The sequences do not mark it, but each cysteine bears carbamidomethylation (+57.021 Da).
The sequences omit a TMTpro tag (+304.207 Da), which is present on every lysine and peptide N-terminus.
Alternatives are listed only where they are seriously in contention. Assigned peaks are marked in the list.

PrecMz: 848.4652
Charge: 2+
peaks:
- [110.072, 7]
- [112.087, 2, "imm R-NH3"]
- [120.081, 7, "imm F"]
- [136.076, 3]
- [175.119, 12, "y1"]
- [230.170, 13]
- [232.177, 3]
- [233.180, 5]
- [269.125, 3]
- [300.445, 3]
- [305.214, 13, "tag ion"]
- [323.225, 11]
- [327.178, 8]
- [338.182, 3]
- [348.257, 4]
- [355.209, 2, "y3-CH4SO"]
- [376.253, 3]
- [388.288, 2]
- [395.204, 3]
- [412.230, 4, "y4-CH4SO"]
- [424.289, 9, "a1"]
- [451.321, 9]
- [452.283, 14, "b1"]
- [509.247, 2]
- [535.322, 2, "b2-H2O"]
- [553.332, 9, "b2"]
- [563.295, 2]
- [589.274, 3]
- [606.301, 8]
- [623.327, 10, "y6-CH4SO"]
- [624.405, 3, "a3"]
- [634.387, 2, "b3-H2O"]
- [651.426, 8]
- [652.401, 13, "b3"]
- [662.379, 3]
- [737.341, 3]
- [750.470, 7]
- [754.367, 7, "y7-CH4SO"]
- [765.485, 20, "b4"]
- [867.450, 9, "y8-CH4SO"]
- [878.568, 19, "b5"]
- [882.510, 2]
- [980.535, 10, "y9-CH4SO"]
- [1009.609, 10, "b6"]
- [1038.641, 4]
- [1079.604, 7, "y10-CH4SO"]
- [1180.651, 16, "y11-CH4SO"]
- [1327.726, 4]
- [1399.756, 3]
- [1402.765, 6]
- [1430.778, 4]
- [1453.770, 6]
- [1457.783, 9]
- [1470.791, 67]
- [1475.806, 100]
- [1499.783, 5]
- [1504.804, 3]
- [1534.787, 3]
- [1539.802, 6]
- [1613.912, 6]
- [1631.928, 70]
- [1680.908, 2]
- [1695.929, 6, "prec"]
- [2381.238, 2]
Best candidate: FTVLLMPNGPM(ox)R
Chance of being right: 95%
Modifications: oxidation on M11
Elemental formula: C70[13C]7H127N17[15N]2O19S2
Monoisotopic mass: 1694.9173 Da
Mass error: -0.8 ppm
Share of listed intensity explained: 33%
Bonds covered: 7 of 11
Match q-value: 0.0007
Protein: Proliferation-associated protein 2G4 (PA2G4, Q9UQ80)
Location: 321-332
Organism: Homo sapiens

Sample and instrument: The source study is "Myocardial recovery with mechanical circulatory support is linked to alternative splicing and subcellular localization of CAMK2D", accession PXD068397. Source organism: Homo sapiens. Proteins were cut into peptides with trypsin. MS/MS acquired on Q Exactive HF-X. Fragments with a clear isotope pattern were recalculated as singly charged ions.